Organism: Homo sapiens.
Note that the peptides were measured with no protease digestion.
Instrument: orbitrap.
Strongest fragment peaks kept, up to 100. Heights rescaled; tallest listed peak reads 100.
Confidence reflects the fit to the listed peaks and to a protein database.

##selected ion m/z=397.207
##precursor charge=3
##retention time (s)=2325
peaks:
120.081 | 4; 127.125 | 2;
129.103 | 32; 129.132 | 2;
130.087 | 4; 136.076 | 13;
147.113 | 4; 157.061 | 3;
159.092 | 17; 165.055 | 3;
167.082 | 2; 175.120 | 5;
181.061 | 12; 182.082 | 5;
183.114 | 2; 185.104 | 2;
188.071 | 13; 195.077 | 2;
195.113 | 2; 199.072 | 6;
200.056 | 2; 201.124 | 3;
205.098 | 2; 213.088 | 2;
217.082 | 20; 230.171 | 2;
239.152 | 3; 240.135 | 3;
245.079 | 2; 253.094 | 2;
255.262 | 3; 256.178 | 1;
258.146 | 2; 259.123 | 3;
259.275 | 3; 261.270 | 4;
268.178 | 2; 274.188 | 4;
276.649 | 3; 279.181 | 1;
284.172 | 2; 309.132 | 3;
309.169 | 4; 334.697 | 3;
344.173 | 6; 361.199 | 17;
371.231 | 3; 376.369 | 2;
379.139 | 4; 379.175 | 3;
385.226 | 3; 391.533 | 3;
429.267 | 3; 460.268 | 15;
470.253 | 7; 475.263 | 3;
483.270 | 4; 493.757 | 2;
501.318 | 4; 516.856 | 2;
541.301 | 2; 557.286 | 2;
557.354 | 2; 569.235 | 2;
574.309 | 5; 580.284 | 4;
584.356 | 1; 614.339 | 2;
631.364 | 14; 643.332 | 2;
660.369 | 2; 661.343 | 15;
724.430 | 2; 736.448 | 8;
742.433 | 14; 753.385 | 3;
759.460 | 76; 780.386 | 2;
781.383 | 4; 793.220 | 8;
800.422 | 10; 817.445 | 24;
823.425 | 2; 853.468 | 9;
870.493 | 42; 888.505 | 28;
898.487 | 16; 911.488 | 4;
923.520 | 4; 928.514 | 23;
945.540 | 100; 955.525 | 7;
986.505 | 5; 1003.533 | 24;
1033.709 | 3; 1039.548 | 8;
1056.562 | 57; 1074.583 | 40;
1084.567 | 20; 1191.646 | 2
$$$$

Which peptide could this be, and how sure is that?
DEKRSNVRW (almost certain)

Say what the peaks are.
159.09 [imm. W]; 205.10 [y1+]; 217.08 [a2+]; 240.14 [int(EK-H2O)]; 245.08 [b2+]; 256.18 [int(VR)]; 258.15 [int(EK)]; 344.17 [y2-NH3+]; 361.20 [y2+]; 391.53 [precursor-NH3+++]; 460.27 [y3+]; 557.29 [y4-NH3+]; 574.31 [y4+]; 643.33 [y5-H2O+]; 661.34 [y5+]; 800.42 [y6-NH3+]; 817.45 [y6+]; 928.51 [y7-NH3+]; 945.54 [y7+]; 1056.56 [y8-H2O+]; 1074.58 [y8+]

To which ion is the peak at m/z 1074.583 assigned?
For m/z 1074.583, the assignment is y8+: the last 8 residues (EKRSNVRW), charge 1+.

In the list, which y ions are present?
y1, y2, y3, y4, y5, y6, y7 and y8.

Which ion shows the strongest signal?
The ion y7+ accounts for m/z 945.540: the last 7 residues (KRSNVRW), charge 1+.

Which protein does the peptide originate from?
Luc7-like protein 3 (LUC7L3, O95232), residues 21 to 29.